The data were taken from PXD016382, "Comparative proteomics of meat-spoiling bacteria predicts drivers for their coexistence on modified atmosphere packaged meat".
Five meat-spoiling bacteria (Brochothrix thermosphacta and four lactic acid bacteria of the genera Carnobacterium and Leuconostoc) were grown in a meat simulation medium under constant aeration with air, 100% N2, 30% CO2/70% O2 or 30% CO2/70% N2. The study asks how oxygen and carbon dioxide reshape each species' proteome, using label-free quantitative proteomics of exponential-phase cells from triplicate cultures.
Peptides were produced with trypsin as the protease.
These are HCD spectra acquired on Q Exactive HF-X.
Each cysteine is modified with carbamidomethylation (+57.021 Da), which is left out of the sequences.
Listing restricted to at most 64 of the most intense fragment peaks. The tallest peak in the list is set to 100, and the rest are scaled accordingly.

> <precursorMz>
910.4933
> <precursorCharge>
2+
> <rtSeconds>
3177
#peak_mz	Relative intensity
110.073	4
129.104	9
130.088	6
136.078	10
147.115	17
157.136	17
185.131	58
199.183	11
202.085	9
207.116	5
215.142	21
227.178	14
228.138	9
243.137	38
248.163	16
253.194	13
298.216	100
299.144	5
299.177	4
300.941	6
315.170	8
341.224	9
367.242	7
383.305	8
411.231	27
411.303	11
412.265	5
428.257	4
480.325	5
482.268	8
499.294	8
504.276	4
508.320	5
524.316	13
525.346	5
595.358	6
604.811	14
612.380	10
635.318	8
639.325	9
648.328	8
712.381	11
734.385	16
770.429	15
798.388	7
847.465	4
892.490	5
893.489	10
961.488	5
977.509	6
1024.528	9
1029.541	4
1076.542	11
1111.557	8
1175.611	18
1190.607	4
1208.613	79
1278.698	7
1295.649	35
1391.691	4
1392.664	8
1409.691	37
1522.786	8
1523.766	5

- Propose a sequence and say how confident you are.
  #1 ALLLNSPSNPTGMIYTK (prob. 0.99)

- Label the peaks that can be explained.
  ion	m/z
b3	298.216
y11	1208.613
b2	185.131
y13	1409.691
y12	1295.649
y3	411.231
y1	147.115
a2	157.136
y2	248.163
y11²⁺	604.811
LL internal	227.178
y4	524.316
b4	411.303
LL-CO internal	199.183
y6	712.381
b6	612.380
immonium Y	136.078
b9-NH3	893.489
y9	1024.528
y12-H2O²⁺	639.325
LN internal	228.138
y1-H2O	129.104
NS internal	202.085
LLN internal	341.224
y14	1522.786
y13-NH3	1392.664
LNS internal	315.170
y10	1111.557
y12²⁺	648.328
a4	383.305
y1-NH3	130.088
b6-NH3	595.358
b5	525.346
b5-NH3	508.320
y11-H2O	1190.607
y13-H2O	1391.691
LLNS internal	428.257

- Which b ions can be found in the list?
  b2, b3, b4, b5 and b6.

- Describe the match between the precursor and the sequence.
  That is an error of +9.4 ppm, since the calculated m/z is 910.4848.

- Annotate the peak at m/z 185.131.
  Peak at m/z 185.131, assigned b2: the first 2 residues (AL), charge 1+.